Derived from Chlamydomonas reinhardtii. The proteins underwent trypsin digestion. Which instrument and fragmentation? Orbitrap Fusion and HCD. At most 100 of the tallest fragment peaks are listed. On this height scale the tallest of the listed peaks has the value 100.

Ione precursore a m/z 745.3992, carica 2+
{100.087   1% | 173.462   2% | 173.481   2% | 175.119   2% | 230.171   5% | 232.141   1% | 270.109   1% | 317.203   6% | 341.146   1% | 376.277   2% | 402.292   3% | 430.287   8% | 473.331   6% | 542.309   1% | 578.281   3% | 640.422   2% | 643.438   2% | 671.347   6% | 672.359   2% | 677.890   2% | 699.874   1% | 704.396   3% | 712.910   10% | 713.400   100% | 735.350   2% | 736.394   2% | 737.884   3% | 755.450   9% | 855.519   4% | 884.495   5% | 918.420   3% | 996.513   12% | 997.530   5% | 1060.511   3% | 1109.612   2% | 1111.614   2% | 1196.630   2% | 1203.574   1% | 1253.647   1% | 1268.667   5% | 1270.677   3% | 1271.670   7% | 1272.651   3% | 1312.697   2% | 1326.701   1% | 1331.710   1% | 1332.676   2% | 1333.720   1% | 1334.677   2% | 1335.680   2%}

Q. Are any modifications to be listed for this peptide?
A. Yes. Modification entry: a TMT 6/10/11-plex tag on the N-terminus and oxidation on M10.

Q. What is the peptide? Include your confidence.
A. (tmt)-SLPLDEINGM(ox)R [very strong, 99%]

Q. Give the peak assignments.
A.
y1	175.119
whole tag	230.171
b1	317.203
a2	402.292
b2	430.287
y5-CH4SO	542.309
b4	640.422
y6-CH4SO	671.347
parent-CH4SO++	713.400
y6	735.350
parent-H2O++	736.394
b5	755.450
b6	884.495
y9-CH4SO	996.513
y9	1060.511
b8	1111.614

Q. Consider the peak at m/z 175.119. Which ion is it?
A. What appears at m/z 175.119 is y1, namely the last residue (R), charge 1+.

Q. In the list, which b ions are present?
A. b1, b2, b4, b5, b6 and b8.

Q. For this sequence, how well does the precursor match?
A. Error in ppm: +2.0 (calculated m/z 745.3977).